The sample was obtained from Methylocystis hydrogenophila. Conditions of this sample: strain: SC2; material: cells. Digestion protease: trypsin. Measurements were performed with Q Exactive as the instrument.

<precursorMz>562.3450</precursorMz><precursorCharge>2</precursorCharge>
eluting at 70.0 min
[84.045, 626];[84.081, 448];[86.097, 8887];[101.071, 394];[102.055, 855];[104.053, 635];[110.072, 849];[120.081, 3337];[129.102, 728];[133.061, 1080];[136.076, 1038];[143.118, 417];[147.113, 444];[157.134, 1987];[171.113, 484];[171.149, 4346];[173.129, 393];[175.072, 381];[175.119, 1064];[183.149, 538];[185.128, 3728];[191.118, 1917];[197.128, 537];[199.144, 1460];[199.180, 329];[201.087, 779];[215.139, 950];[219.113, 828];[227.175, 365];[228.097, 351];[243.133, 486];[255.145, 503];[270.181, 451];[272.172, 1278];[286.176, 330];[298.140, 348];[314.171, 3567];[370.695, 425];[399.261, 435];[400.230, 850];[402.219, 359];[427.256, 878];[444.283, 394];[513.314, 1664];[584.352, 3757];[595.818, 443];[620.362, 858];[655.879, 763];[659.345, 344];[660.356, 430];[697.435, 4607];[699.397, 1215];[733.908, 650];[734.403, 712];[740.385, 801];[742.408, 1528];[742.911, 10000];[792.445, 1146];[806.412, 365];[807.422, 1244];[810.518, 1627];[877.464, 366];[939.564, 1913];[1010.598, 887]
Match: IAEILAIQPR - 0.99
Modified residues: none
Chemical formula: C51H90N14O14
Calculated monoisotopic mass: 1122.6761 Da
Mass error: -0.6 ppm
Share of listed intensity explained: 50%
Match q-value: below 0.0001
Measured neutral mass: 1122.675 Da
Order not fixed by the main ion series: none
Labelled peaks:
[84.045, 626] [imm. E-H2O];[84.081, 448] [n/a];[86.097, 8887] [imm. L/I];[101.071, 394] [imm. Q];[102.055, 855] [imm. E];[104.053, 635] [n/a];[110.072, 849] [n/a];[120.081, 3337] [n/a];[129.102, 728] [n/a];[133.061, 1080] [n/a];[136.076, 1038] [n/a];[143.118, 417] [n/a];[147.113, 444] [n/a];[157.134, 1987] [a2];[171.113, 484] [n/a];[171.149, 4346] [n/a];[173.129, 393] [n/a];[175.072, 381] [n/a];[175.119, 1064] [y1];[183.149, 538] [n/a];[185.128, 3728] [b2];[191.118, 1917] [n/a];[197.128, 537] [n/a];[199.144, 1460] [n/a];[199.180, 329] [int(IL-CO)];[201.087, 779] [int(AE)];[215.139, 950] [int(EI-CO)];[219.113, 828] [n/a];[227.175, 365] [int(IL)];[228.097, 351] [n/a];[243.133, 486] [int(EI)];[255.145, 503] [y2-NH3];[270.181, 451] [n/a];[272.172, 1278] [y2];[286.176, 330] [a3];[298.140, 348] [n/a];[314.171, 3567] [b3];[370.695, 425] [n/a];[399.261, 435] [a4];[400.230, 850] [y3];[402.219, 359] [n/a];[427.256, 878] [b4];[444.283, 394] [n/a];[513.314, 1664] [y4];[584.352, 3757] [y5];[595.818, 443] [n/a];[620.362, 858] [n/a];[655.879, 763] [n/a];[659.345, 344] [n/a];[660.356, 430] [n/a];[697.435, 4607] [y6];[699.397, 1215] [n/a];[733.908, 650] [n/a];[734.403, 712] [n/a];[740.385, 801] [n/a];[742.408, 1528] [n/a];[742.911, 10000] [n/a];[792.445, 1146] [n/a];[806.412, 365] [n/a];[807.422, 1244] [n/a];[810.518, 1627] [y7];[877.464, 366] [n/a];[939.564, 1913] [y8];[1010.598, 887] [y9]